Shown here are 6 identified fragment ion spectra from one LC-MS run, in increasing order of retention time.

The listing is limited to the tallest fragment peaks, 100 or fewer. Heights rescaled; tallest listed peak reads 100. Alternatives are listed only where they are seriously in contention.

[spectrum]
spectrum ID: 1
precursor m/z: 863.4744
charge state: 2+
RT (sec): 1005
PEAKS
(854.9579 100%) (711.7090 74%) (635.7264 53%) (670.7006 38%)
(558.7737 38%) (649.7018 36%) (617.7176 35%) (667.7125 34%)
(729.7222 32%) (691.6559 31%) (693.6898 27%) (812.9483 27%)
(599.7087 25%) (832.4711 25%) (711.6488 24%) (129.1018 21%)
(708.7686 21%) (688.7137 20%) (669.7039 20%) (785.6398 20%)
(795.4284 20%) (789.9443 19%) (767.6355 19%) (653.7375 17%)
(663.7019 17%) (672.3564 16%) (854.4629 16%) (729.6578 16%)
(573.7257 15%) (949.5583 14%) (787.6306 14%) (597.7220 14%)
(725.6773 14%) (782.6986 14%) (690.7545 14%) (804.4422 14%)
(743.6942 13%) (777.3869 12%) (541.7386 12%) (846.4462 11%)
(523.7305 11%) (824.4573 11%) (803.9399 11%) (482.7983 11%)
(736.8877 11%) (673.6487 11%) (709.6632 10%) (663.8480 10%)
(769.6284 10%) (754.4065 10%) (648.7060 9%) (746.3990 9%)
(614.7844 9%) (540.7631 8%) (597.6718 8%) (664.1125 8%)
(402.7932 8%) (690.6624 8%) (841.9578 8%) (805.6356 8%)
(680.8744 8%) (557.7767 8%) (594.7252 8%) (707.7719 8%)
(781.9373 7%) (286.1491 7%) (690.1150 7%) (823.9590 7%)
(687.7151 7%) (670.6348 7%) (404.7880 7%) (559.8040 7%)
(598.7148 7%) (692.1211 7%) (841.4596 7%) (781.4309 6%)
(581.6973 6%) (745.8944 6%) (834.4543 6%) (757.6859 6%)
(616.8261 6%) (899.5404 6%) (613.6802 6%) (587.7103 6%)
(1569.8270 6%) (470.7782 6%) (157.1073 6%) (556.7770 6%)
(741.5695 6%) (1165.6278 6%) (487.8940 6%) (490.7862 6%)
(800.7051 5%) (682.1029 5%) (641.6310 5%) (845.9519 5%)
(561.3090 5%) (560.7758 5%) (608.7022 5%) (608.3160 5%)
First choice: REFKSEKGRNKFVT
ID confidence: very strong
Share of listed intensity explained: 19% | From protein: Complement C3 (C3, P01024) | Observed mass: 1724.934 Da
Peak assignments: 949.5583 [y8], 1165.6278 [y10], 1569.8270 [y13], 286.1491 [b2], 561.3090 [b4], 777.3869 [b6], 559.8040 [b9²⁺], 616.8261 [b10²⁺], 680.8744 [b11²⁺], 754.4065 [b12²⁺], 803.9399 [b13²⁺], 804.4422 [y7-NH3], 608.3160 [b10-NH3²⁺], 672.3564 [b11-NH3²⁺], 745.8944 [b12-NH3²⁺], 795.4284 [b13-NH3²⁺], 854.4629 [parent-H2O²⁺], 854.9579 [parent-NH3²⁺], 746.3990 [b12-NH3²⁺ 13C]

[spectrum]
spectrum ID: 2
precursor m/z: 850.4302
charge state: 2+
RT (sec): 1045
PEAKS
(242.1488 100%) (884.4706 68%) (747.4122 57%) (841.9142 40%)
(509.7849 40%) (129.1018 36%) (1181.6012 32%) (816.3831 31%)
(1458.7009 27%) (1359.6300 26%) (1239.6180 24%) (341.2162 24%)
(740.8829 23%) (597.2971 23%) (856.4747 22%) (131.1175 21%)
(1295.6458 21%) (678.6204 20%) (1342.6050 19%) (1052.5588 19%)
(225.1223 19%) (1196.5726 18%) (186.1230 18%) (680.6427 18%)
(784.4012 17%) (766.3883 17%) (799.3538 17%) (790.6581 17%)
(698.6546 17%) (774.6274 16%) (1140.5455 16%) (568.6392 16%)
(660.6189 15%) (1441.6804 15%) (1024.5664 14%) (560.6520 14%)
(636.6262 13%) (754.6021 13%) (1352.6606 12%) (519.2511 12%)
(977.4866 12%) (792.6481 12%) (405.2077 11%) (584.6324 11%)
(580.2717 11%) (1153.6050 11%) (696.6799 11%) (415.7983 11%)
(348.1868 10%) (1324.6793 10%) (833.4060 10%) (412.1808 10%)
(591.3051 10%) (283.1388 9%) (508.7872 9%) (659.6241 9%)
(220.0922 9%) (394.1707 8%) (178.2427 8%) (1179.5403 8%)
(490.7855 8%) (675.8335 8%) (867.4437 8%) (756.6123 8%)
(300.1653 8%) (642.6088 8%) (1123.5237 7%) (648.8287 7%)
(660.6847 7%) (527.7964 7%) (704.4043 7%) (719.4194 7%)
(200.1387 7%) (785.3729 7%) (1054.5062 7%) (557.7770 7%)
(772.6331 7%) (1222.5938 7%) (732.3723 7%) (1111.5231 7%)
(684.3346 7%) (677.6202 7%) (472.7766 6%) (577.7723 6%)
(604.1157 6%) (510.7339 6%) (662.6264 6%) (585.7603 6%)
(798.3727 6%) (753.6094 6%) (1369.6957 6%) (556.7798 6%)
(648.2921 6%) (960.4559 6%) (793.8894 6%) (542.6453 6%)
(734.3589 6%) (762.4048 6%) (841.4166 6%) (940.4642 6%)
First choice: IQVYSRHPAENGKSN
ID confidence: very strong
Share of listed intensity explained: 55% | From protein: Beta-2-microglobulin (B2M, P61769) | Observed mass: 1698.846 Da
Peak assignments: 220.0922 [y2], 348.1868 [y3], 405.2077 [y4], 519.2511 [y5], 648.2921 [y6], 816.3831 [y8], 1196.5726 [y11], 1359.6300 [y12], 1458.7009 [y13], 793.8894 [y14²⁺], 242.1488 [b2], 341.2162 [b3], 747.4122 [b6], 884.4706 [b7], 1052.5588 [b9], 1181.6012 [b10], 1295.6458 [b11], 1352.6606 [b12], 740.8829 [b13²⁺], 784.4012 [b14²⁺], 798.3727 [y8-H2O], 799.3538 [y8-NH3], 1179.5403 [y11-NH3], 1342.6050 [y12-NH3], 1441.6804 [y13-NH3], 785.3729 [y14-NH3²⁺], 225.1223 [b2-NH3], 867.4437 [b7-NH3], 732.3723 [b13-NH3²⁺], 719.4194 [a6], 856.4747 [a7], 1024.5664 [a9], 1153.6050 [a10], 1324.6793 [a12], 841.4166 [parent-H2O²⁺], 841.9142 [parent-NH3²⁺], 186.1230 [int(GK)], 300.1653 [int(NGK)], 412.1808 [int(PAEN)], 597.2971 [int(PAENGK)]

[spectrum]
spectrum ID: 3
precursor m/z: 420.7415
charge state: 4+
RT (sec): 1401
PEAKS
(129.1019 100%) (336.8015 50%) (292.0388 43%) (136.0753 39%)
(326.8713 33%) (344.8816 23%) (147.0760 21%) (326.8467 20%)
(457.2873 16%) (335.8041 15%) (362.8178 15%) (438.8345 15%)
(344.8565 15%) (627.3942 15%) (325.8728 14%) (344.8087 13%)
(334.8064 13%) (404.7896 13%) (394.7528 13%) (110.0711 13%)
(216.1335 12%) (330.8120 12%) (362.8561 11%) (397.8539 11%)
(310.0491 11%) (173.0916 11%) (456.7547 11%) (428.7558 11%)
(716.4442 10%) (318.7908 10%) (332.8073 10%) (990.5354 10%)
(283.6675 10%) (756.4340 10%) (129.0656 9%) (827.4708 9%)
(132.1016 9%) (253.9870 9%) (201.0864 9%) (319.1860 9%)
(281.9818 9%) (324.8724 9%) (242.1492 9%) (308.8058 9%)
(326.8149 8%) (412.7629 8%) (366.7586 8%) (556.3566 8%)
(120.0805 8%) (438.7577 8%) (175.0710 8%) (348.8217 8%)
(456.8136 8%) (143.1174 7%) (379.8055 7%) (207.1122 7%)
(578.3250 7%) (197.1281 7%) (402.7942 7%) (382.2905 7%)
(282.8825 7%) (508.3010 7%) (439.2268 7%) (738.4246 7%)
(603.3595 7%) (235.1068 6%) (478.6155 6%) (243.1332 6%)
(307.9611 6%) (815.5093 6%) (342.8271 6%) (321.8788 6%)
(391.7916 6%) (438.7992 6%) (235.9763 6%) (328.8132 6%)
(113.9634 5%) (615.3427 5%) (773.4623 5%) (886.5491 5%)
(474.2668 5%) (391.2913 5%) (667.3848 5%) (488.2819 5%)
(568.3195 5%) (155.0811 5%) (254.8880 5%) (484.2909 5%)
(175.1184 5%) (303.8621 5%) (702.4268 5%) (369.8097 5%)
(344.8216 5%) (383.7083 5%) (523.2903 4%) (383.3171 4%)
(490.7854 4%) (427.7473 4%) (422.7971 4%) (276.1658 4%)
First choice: SSKKYAEAVTRAKQI
ID confidence: strong
Share of listed intensity explained: 13% | From protein: Phosphoglycerate kinase 1 (PGK1, P00558) | Observed mass: 1678.937 Da
Peak assignments: 132.1016 [y1], 716.4442 [y6], 815.5093 [y7], 886.5491 [y8], 508.3010 [y9²⁺], 175.0710 [b2], 216.1335 [b4²⁺], 474.2668 [b13³⁺], 242.1492 [y2-H2O], 243.1332 [y2-NH3], 147.0760 [a2], 136.0753 [imm. Y]

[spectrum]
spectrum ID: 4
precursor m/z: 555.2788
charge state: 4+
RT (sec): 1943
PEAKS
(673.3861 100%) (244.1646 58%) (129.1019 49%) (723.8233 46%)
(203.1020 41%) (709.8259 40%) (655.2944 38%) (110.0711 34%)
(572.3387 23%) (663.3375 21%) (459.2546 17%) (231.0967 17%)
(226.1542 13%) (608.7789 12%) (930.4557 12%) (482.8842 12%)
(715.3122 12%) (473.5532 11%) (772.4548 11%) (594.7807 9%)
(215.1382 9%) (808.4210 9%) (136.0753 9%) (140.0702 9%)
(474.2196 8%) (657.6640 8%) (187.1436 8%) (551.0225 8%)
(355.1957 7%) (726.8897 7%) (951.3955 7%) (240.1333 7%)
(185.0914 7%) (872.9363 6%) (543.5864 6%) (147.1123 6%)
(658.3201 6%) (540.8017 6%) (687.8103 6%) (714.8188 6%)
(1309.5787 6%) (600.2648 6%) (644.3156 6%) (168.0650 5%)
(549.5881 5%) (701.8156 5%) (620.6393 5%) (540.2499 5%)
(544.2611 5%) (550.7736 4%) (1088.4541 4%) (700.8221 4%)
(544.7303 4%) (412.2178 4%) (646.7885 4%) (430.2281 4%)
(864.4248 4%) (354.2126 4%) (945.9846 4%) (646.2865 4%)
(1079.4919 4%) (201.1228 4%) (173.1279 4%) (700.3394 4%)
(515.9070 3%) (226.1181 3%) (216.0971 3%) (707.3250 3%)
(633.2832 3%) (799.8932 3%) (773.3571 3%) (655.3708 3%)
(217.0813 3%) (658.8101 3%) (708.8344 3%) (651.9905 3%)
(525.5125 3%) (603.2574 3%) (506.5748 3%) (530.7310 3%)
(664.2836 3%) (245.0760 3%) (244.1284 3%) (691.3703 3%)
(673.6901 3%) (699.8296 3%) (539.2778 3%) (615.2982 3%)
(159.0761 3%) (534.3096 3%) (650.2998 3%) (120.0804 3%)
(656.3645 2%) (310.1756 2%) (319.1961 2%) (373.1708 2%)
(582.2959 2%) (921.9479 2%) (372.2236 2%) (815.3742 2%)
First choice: TEKDEYACRVNHVTLSQPK
ID confidence: very strong
Share of listed intensity explained: 73% | From protein: Beta-2-microglobulin (B2M, P61769) | Observed mass: 2217.086 Da
Peak assignments: 147.1123 [y1], 244.1646 [y2], 372.2236 [y3], 459.2546 [y4], 572.3387 [y5], 673.3861 [y6], 772.4548 [y7], 691.3703 [y12²⁺], 726.8897 [y13²⁺], 808.4210 [y14²⁺], 539.2778 [y14³⁺], 872.9363 [y15²⁺], 582.2959 [y15³⁺], 930.4557 [y16²⁺], 620.6393 [y16³⁺], 663.3375 [y17³⁺], 231.0967 [b2], 474.2196 [b4], 603.2574 [b5], 1309.5787 [b11], 655.2944 [b11²⁺], 723.8233 [b12²⁺], 482.8842 [b12³⁺], 773.3571 [b13²⁺], 515.9070 [b13³⁺], 549.5881 [b14³⁺], 129.1019 [y1-H2O], 226.1542 [y2-H2O], 354.2126 [y3-H2O], 355.1957 [y3-NH3], 655.3708 [y6-H2O], 656.3645 [y6-NH3], 864.4248 [y15-NH3²⁺], 921.9479 [y16-NH3²⁺], 646.2865 [b11-H2O²⁺], 714.8188 [b12-H2O²⁺], 715.3122 [b12-NH3²⁺], 815.3742 [b14-NH3²⁺], 203.1020 [a2], 550.7736 [parent-H2O⁴⁺], 551.0225 [parent-NH3⁴⁺], 173.1279 [int(VT-CO)], 187.1436 [int(TL-CO)], 201.1228 [int(VT)], 215.1382 [int(TL)], 216.0971 [int(SQ)], 217.0813 [int(DE-CO)], 226.1181 [int(QP)], 244.1284 [int(KD)], 245.0760 [int(DE)], 373.1708 [int(EKD)], 430.2281 [int(TLSQ)], 110.0711 [imm. H], 136.0753 [imm. Y], 646.7885 [b11-H2O²⁺ 13C]

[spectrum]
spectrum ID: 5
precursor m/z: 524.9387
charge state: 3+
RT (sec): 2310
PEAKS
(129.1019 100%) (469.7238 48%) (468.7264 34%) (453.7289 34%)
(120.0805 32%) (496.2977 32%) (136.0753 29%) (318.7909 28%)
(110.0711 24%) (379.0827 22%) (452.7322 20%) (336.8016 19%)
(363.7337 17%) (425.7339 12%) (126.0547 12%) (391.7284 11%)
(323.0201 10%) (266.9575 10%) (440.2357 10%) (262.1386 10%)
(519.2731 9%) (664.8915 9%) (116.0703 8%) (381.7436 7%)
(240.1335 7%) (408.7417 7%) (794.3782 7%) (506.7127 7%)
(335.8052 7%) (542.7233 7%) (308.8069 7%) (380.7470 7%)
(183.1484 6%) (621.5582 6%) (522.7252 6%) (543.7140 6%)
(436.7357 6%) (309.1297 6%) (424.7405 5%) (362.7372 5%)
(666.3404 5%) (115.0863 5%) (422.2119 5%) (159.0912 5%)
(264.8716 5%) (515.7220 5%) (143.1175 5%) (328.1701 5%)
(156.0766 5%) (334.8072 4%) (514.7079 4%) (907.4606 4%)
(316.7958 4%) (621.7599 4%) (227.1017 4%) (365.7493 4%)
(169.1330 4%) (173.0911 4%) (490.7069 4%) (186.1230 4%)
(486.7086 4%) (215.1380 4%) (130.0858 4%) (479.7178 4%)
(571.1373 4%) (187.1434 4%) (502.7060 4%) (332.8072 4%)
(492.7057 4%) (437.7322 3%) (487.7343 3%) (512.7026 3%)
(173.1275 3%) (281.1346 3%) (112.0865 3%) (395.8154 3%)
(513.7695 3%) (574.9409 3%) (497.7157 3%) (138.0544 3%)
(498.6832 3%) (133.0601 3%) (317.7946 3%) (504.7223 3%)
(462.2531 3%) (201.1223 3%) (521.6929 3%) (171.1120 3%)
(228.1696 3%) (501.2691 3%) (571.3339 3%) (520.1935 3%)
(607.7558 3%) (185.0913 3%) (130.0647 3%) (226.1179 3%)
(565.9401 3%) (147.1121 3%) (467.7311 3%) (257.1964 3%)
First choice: GGGHIKDELFGTVKD
ID confidence: strong
Share of listed intensity explained: 13% | From protein: Twinfilin-2 (TWF2, Q6IBS0) | Observed mass: 1571.794 Da
Peak assignments: 262.1386 [y2], 462.2531 [y4], 519.2731 [y5], 666.3404 [y6], 309.1297 [b4], 422.2119 [b5], 794.3782 [b8], 907.4606 [b9], 501.2691 [y5-H2O], 281.1346 [a4], 110.0711 [imm. H], 120.0805 [imm. F]

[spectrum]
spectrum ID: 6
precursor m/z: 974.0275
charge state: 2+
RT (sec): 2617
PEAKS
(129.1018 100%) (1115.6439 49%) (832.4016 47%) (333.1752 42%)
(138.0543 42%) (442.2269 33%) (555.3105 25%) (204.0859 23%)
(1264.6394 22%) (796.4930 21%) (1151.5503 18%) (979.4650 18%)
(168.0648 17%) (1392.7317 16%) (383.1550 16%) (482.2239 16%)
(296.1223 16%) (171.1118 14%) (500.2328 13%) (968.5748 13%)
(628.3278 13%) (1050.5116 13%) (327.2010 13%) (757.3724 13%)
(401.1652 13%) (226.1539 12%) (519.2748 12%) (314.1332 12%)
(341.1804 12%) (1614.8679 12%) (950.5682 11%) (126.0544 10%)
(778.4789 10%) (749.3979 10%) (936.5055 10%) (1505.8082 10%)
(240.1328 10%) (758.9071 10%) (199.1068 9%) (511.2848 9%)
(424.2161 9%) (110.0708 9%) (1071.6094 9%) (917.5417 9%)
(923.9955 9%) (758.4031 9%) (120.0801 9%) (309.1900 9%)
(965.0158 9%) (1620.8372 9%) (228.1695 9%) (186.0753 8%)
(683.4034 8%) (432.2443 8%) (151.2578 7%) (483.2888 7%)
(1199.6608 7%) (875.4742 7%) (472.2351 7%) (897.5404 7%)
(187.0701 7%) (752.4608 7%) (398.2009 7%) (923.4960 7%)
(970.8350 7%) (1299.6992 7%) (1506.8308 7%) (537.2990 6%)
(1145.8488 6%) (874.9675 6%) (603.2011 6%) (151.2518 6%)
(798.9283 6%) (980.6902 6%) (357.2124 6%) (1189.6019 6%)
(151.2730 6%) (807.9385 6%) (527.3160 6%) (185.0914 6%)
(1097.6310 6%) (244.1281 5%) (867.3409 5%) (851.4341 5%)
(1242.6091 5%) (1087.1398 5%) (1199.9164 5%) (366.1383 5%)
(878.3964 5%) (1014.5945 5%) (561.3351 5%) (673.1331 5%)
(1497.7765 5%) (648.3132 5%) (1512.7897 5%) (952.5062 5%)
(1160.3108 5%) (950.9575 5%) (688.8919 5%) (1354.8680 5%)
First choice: TPKDIKLTAFPSESVKEG
ID confidence: very strong
Share of listed intensity explained: 60% | From protein: Vascular cell adhesion protein 1 (VCAM1, P19320) | Observed mass: 1946.040 Da
Peak assignments: 333.1752 [y3], 432.2443 [y4], 519.2748 [y5], 648.3132 [y6], 832.4016 [y8], 979.4650 [y9], 1050.5116 [y10], 1151.5503 [y11], 1264.6394 [y12], 1392.7317 [y13], 1505.8082 [y14], 1620.8372 [y15], 874.9675 [y16²⁺], 923.4960 [y17²⁺], 199.1068 [b2], 327.2010 [b3], 442.2269 [b4], 555.3105 [b5], 683.4034 [b6], 796.4930 [b7], 897.5404 [b8], 968.5748 [b9], 1115.6439 [b10], 758.4031 [b14²⁺], 1614.8679 [b15], 807.9385 [b15²⁺], 936.5055 [b17²⁺], 187.0701 [y2-H2O], 309.1900 [b3-H2O], 424.2161 [b4-H2O], 537.2990 [b5-H2O], 778.4789 [b7-H2O], 950.5682 [b9-H2O], 1097.6310 [b10-H2O], 1497.7765 [b14-H2O], 749.3979 [b14-H2O²⁺], 798.9283 [b15-H2O²⁺], 171.1118 [a2], 527.3160 [a5], 965.0158 [parent-H2O²⁺], 185.0914 [int(PS)], 226.1539 [int(PK)], 228.1695 [int(VK)], 244.1281 [int(KD)], 296.1223 [int(PSE-H2O)], 314.1332 [int(PSE)], 341.1804 [int(PKD)], 357.2124 [int(KDI)], 401.1652 [int(PSES)], 500.2328 [int(PSESV)], 628.3278 [int(PSESVK)], 120.0801 [imm. F], 758.9071 [b14²⁺ 13C], 875.4742 [y16²⁺ 13C], 923.9955 [y17²⁺ 13C]

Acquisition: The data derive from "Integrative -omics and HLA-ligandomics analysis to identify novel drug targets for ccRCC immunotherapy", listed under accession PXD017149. Sample species: Homo sapiens. Sample conditions: material: tumor tissue; clinical group: clear cell renal cell carcinoma; extract: HLA class II peptides (Tü39 and L243 immunoprecipitation). The peptides were measured without protease digestion. Setup: LTQ Orbitrap, HCD.